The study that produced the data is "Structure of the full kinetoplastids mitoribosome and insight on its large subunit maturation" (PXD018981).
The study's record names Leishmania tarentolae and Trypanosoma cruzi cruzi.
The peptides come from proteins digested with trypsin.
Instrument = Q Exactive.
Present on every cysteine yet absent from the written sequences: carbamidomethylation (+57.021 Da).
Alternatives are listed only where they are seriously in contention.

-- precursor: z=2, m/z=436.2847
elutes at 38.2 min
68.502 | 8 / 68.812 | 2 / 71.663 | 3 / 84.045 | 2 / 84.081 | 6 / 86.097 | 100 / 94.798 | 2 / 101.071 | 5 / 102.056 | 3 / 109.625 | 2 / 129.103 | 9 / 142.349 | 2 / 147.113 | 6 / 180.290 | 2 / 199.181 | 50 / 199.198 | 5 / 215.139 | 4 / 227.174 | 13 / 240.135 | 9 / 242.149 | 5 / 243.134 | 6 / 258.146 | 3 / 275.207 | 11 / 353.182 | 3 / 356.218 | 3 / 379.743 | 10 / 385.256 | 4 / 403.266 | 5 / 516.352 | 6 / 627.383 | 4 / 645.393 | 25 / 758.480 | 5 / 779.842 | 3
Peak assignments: 147.113 is y1, 275.207 is y2, 403.266 is y3, 516.352 is y4, 645.393 is y5, 758.480 is y6, 379.743 is y6^2, 227.174 is b2, 356.218 is b3, 129.103 is y1-H2O, 385.256 is y3-H2O, 627.383 is y5-H2O, 199.181 is a2, 215.139 is int(LE-CO), 242.149 is int(LQ), 243.134 is int(LE), 84.045 is imm. E-H2O, 84.081 is imm. K-NH3, 86.097 is imm. L/I, 101.071 is imm. Q, 102.056 is imm. E
First choice: LLELQKK
How sure: 99%
Share of listed intensity explained: 87%
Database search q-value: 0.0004